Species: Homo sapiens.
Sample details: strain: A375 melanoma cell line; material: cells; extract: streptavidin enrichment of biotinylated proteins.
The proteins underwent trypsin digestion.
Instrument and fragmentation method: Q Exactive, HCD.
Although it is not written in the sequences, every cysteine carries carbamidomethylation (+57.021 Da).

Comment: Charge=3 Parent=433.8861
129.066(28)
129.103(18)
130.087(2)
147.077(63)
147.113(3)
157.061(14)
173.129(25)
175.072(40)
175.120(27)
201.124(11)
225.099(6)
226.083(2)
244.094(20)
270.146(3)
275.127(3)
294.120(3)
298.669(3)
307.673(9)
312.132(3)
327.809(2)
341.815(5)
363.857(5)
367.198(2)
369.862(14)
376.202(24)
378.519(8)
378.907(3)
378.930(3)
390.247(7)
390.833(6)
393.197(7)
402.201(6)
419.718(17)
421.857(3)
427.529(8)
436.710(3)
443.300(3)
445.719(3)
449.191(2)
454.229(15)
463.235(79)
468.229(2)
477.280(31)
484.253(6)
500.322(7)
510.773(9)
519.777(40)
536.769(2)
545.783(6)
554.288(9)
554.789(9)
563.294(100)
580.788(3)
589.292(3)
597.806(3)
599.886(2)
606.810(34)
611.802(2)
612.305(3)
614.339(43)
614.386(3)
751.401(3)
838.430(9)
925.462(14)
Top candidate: SSSLSSHHSSKR (confident)
Modified residues: none
Error: +2.9 ppm
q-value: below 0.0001
From protein: NK-tumor recognition protein (NKTR, P30414)
Observed mass: 1298.636 Da
Assignments:
175.120	y1
390.247	y3
477.280	y4
614.339	y5
307.673	y5^2
751.401	y6
376.202	y6^2
838.430	y7
419.718	y7^2
925.462	y8
463.235	y8^2
519.777	y9^2
563.294	y10^2
606.810	y11^2
175.072	b2
298.669	y5-H2O^2
367.198	y6-H2O^2
454.229	y8-H2O^2
510.773	y9-H2O^2
554.288	y10-H2O^2
597.806	y11-H2O^2
157.061	b2-H2O
244.094	b3-H2O
147.077	a2
173.129	int SL-CO
201.124	int SL
225.099	int SH
275.127	int HH
294.120	int SSH-H2O
312.132	int SSH
449.191	int SSHH
554.789	y10-H2O^2 13C